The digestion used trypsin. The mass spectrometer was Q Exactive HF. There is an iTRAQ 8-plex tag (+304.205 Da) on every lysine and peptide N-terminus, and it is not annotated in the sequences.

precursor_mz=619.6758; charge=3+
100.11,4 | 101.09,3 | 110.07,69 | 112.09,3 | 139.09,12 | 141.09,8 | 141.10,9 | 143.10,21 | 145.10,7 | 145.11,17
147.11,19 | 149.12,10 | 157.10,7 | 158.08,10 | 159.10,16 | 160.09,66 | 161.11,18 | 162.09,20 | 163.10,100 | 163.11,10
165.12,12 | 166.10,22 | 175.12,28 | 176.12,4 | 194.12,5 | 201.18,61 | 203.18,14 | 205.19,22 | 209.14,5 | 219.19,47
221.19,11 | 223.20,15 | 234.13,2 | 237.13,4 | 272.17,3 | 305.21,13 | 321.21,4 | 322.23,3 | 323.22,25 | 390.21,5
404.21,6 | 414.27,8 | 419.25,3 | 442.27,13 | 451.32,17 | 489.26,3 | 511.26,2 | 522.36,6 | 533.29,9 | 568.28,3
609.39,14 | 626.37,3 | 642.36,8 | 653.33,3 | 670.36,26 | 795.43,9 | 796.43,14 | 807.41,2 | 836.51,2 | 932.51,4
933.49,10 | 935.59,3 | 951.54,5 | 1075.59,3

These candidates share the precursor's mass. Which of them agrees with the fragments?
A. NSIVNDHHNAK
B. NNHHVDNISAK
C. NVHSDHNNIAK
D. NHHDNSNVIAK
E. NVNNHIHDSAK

NNHHVDNISAK, option B.

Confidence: confident, 99%
Assigned peaks: 110.07 [H immonium] | 305.21 [intact tag] | 404.21 [b4++] | 419.25 [b1+] | 451.32 [y1+] | 511.26 [b6++] | 522.36 [y2+] | 533.29 [b2+] | 568.28 [b7++] | 609.39 [y3+] | 642.36 [a3+] | 653.33 [b3-NH3+] | 670.36 [b3+] | 807.41 [b4+] | 836.51 [y5+] | 951.54 [y6+]